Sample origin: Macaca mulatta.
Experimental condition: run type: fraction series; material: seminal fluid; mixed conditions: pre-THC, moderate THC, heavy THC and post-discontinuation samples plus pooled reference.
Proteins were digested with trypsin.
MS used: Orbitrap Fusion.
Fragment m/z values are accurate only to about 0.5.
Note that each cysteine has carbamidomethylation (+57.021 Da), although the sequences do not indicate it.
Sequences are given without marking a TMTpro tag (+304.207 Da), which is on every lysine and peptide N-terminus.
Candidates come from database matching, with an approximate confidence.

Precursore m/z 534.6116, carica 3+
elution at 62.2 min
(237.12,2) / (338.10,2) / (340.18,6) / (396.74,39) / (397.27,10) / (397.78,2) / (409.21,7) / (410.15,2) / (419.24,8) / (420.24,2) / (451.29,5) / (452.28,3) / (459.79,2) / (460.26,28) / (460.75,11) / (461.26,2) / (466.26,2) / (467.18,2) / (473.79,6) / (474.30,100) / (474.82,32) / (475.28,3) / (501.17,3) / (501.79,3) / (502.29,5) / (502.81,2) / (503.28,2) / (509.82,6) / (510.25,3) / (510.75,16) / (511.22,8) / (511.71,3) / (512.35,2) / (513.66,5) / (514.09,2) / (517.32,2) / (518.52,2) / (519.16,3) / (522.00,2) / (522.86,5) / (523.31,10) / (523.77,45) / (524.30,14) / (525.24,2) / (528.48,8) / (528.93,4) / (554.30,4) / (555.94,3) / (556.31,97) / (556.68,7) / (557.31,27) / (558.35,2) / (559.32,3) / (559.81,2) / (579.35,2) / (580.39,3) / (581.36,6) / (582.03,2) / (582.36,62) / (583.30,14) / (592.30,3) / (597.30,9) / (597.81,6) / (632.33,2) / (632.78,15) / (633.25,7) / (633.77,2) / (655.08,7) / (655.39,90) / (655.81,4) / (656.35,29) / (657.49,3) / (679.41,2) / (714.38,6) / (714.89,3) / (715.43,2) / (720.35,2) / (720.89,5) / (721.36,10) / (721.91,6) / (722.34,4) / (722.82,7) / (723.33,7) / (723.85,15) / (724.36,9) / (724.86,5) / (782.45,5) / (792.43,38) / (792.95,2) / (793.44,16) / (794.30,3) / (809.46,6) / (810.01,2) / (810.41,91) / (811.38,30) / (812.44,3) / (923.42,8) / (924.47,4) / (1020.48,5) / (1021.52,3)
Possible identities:
1. NYPMHVFAYR, probability 0.99
Error: -1.0 ppm
Bond coverage: 9 of 9
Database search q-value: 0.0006
Order taken from the database: none
Ion assignments: y2 338.10, y6^2+ 396.74, y3 409.21, y3 isotope 410.15, b1 419.24, b1 isotope 420.24, b5^2+ 474.30, y8^2+ 510.75, b6^2+ 523.77, a2 554.30, y4 556.31, b2 582.36, b2 isotope 583.30, y9^2+ 592.30, b7^2+ 597.30, b8^2+ 632.78, y5 655.39, b3 679.41, b9^2+ 714.38, y6 792.43, b4 810.41, b4 isotope 811.38, y7 923.42, y7 isotope 924.47, y8 1020.48, y8 isotope 1021.52